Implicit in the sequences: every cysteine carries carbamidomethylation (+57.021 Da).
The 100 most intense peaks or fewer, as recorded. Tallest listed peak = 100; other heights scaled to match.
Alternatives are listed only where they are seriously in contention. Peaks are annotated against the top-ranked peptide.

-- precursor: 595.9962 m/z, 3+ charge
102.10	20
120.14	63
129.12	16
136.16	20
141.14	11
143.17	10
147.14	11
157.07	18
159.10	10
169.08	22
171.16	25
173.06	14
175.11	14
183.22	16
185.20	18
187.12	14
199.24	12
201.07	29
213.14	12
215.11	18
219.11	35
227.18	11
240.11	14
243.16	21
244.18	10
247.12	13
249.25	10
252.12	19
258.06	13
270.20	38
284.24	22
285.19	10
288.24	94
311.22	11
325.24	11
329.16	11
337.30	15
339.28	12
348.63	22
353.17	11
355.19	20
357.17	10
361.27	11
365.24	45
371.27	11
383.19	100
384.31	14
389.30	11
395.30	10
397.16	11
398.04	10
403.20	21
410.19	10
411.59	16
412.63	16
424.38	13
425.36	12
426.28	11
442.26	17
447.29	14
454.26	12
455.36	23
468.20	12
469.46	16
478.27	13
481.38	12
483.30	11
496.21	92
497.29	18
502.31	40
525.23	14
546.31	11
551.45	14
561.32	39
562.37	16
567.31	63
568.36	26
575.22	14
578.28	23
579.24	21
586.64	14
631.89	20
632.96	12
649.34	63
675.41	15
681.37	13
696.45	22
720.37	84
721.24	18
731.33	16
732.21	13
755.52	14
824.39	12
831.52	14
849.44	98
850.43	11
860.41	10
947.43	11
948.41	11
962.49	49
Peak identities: 175.11 (y1+) | 288.24 (y2+) | 403.20 (y3+) | 502.31 (y4+) | 649.34 (y5+) | 720.37 (y6+) | 849.44 (y7+) | 962.49 (y8+) | 169.08 (b2+) | 383.19 (b4+) | 496.21 (b5+) | 567.31 (b6+) | 696.45 (b7+) | 824.39 (b8+) | 469.46 (b9++) | 157.07 (y1-H2O+) | 365.24 (b4-H2O+) | 478.27 (b5-H2O+) | 270.20 (b3+ or y2-H2O+) | 120.14 (immonium F) | 384.31 (b4+ isotope) | 497.29 (b5+ isotope) | 568.36 (b6+ isotope) | 721.24 (y6+ isotope) | 850.43 (y7+ isotope)
Sequences that fit:
1) (+26.02)-AATILAEQLEAFVDLR (0.80)
Precursor neutral mass: 1784.967 Da

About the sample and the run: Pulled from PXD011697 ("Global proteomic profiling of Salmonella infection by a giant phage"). Organism of origin: Salmonella phage SPN3US. Experimental condition: material: cells; medium: M9CA medium with glucose. Digested with trypsin. The experiment used Orbitrap Fusion Lumos as its mass spectrometer. Fragments were measured at unit resolution, so match them within 0.5 m/z.